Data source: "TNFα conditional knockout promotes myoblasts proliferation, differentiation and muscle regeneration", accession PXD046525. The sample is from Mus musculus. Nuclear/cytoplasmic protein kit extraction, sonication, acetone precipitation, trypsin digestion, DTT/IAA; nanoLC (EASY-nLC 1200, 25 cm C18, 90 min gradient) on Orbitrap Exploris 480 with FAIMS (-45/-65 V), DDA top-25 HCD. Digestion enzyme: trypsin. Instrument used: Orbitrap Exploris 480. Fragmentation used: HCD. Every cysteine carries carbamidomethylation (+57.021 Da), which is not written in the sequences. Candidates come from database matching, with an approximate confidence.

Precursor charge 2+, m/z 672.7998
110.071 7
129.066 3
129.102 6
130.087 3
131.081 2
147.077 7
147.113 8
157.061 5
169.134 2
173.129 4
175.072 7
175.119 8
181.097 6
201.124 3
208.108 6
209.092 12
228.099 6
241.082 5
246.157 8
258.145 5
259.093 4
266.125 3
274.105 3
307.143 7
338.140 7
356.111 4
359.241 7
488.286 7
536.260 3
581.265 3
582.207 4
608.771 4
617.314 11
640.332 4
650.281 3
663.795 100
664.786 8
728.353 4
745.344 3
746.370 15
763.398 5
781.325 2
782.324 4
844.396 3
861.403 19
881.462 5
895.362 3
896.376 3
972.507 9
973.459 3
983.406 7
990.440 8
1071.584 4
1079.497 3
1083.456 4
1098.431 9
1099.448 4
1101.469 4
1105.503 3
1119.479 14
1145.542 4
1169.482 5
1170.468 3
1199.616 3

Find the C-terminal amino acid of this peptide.
Arginine [R].

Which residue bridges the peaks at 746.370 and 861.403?
A residue mass of 115.027, that of aspartate (D), matches the observed gap of 115.033.

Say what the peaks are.
mz,ion
175.119,y1
246.157,y2
359.241,y3
488.286,y4
746.370,y6
861.403,y7
990.440,y8
1119.479,y9
608.771,y10²⁺
1099.448,b9
1170.468,b10
728.353,y6-H2O
1101.469,y9-H2O
208.108,b2-H2O
209.092,b2-NH3
338.140,b3-NH3
582.207,b5-NH3
663.795,prec-H2O²⁺
241.082,int(EE-H2O)
259.093,int(EE)

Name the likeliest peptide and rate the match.
QPEEDEEELAR
How sure: confident

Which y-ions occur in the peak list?
y1, y2, y3, y4, y6, y7, y8, y9 and y10.

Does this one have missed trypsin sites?
Missed cleavages: none.

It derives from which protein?
AP-3 complex subunit delta-1 (Ap3d1, O54774), residues 657 to 667.